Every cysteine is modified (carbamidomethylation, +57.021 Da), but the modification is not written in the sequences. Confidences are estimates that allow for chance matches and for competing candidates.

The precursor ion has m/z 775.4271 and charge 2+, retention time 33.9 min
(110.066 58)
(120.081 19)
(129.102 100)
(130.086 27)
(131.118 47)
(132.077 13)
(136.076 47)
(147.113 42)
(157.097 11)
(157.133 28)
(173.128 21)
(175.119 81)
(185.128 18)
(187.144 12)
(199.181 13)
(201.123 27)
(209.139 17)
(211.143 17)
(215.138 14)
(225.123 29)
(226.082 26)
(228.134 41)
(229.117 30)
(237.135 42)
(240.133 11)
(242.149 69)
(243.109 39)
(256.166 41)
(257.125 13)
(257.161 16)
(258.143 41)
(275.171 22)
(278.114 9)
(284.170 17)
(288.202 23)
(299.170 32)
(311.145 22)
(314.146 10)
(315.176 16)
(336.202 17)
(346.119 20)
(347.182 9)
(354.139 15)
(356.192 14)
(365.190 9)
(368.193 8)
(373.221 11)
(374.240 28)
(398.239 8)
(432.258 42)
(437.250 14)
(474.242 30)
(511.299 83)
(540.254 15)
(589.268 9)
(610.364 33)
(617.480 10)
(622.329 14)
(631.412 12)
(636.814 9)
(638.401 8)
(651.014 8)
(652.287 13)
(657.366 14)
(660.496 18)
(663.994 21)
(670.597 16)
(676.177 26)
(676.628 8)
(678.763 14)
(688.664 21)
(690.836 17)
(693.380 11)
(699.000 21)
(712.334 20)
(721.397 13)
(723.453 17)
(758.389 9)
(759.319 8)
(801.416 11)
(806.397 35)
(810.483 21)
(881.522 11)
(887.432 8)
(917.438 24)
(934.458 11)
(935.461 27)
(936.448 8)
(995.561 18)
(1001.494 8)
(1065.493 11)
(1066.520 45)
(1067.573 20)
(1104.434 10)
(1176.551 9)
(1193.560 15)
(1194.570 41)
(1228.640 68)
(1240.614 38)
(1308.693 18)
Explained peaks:
y1 147.113
y2 275.171
y3 374.240
y4 511.299
y5 610.364
y6 723.453
y7 810.483
y8 881.522
y9 995.561
y12 1308.693
b2 242.149
b3 356.192
y1-H2O 129.102
y1-NH3 130.086
y2-H2O 257.161
y2-NH3 258.143
y8-H2O^2 432.258
b2-NH3 225.123
int ANA 257.125
int NQA 314.146
int VHV 336.202
int HVQ 365.190
int SIVH 437.250
ID: LQNQANASIVHVQK, almost certain
Modified residues: none; Elemental formula: C66H112N22O21; Intensity explained: 30%; Bond coverage: 11 of 13; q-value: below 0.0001; Species: Schistosoma mansoni
Further peaks fit a co-eluting peptide: VGVVQMQSTADKER, 2+, precursor 774.39. Ions: b2 157.097, y1 175.119, b3 256.166, y7 806.397, y8 934.458, y9 1065.493, y10 1193.560

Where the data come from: The sample analysed here came from Schistosoma mansoni. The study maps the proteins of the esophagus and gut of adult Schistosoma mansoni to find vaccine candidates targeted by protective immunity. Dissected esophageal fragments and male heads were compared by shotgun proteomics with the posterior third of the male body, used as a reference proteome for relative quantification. Sample conditions: material: male head; time: adult, 45 days after mouse infection; sex: male. The peptides come from proteins digested with trypsin.